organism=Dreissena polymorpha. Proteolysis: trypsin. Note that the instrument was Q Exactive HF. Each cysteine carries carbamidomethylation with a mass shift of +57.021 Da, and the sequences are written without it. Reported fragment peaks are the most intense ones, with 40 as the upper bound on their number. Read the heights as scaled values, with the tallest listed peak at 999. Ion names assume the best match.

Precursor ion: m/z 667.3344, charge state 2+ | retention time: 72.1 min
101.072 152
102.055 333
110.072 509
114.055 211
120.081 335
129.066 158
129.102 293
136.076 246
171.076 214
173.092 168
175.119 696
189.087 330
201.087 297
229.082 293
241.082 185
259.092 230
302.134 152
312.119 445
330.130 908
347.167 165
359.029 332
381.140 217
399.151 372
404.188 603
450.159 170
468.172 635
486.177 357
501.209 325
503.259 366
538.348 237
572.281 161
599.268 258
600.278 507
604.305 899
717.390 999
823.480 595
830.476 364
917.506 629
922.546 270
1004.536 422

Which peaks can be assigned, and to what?
y7 717.39
b3 330.13
y6 604.31
y1 175.12
y9 917.51
y4 404.19
b3-H2O 312.12
y10 1004.54
b4-H2O 399.15
y5 503.26
y8 830.48
int. TS 189.09
a2 201.09
b2 229.08
b6-H2O 599.27
int. TS-H2O 171.08
b1 114.06
y3 347.17
a3 302.13

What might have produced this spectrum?
[+42.0106]-ADTSSLLTVGGDR, probability 99%

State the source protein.
T-complex protein 1 subunit alpha (DPMN_102628, A0A9D4LJC9), residues 2 to 14.